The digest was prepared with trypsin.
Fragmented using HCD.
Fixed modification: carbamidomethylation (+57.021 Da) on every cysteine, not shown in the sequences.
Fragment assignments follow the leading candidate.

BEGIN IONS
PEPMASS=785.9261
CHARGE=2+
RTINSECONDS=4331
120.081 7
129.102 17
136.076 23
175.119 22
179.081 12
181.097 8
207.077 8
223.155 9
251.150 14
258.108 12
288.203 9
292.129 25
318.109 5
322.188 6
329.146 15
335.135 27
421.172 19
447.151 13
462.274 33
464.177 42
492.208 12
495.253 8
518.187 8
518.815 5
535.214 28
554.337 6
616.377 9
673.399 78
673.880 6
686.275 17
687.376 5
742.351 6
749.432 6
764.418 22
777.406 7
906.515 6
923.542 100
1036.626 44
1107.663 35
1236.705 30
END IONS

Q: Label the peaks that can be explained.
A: {"175.119": "y1", "288.203": "y2", "616.377": "y5", "673.399": "y6", "923.542": "y8", "462.274": "y8(2+)", "1036.626": "y9", "518.815": "y9(2+)", "1107.663": "y10", "554.337": "y10(2+)", "1236.705": "y11", "207.077": "b1", "335.135": "b2", "464.177": "b3", "535.214": "b4", "906.515": "y8-17", "673.880": "y12-18(2+)", "318.109": "b2-17", "447.151": "b3-17", "518.187": "b4-17", "179.081": "a1", "777.406": "precursor-17(2+)", "223.155": "internal-LH-28", "251.150": "internal-LH", "258.108": "internal-QE", "322.188": "internal-ALH", "329.146": "internal-QEA", "136.076": "imm Y"}

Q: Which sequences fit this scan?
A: [Carbamyl]-YQEALHLGSQLLR (99%)

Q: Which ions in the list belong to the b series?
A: b1, b2, b3 and b4.

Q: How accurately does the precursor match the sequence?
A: Calculation gives m/z 785.9204, hence an error of +7.2 ppm.

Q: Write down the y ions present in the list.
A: y1, y2, y5, y6, y8, y9, y10 and y11.

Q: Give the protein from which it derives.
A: 26S proteasome non-ATPase regulatory subunit 11 (PSMD11, O00231), residues 143 to 155.